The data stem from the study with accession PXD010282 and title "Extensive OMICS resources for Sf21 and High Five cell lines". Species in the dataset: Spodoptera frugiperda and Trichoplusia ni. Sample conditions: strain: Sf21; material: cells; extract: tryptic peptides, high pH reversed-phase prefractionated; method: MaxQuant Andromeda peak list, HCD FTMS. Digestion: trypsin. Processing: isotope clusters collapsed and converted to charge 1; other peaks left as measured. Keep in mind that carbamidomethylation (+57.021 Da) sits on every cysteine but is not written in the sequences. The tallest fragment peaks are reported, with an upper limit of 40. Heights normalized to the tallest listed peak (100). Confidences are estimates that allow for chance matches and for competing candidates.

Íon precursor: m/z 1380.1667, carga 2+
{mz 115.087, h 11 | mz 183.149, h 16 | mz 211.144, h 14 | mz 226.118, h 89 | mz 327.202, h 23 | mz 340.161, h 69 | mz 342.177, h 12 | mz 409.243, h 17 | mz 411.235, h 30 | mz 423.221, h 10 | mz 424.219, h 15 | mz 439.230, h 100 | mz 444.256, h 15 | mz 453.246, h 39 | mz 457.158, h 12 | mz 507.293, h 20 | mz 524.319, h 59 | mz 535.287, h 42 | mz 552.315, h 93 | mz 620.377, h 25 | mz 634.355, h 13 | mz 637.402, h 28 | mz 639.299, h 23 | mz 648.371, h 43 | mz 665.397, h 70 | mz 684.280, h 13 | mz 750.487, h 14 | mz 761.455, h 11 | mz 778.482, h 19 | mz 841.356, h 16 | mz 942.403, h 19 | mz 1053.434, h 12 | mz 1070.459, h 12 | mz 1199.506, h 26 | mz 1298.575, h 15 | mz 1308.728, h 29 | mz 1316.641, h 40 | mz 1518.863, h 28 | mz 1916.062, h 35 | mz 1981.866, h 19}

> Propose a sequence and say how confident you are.
IPQNVLLPDDEVQVEQTSDSEFEK (very strong, 99%)

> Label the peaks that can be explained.
183.149 a2
211.144 b2
226.118 int(PQ)
327.202 int(NVL)
340.161 int(PQN)
342.177 int(QNV)
423.221 y3
439.230 int(PQNV)
453.246 b4
457.158 int(PDDE)
524.319 a5
535.287 b5-NH3
552.315 b5
637.402 a6
639.299 y5
648.371 b6-NH3
665.397 b6
684.280 int(PDDEVQ)
750.487 a7
761.455 b7-NH3
778.482 b7
841.356 y7
942.403 y8
1053.434 y9-NH3
1070.459 y9
1199.506 y10
1298.575 y11
1981.866 y17

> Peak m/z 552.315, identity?
m/z 552.315, ion b5, the first 5 residues (IPQNV), charge 1+.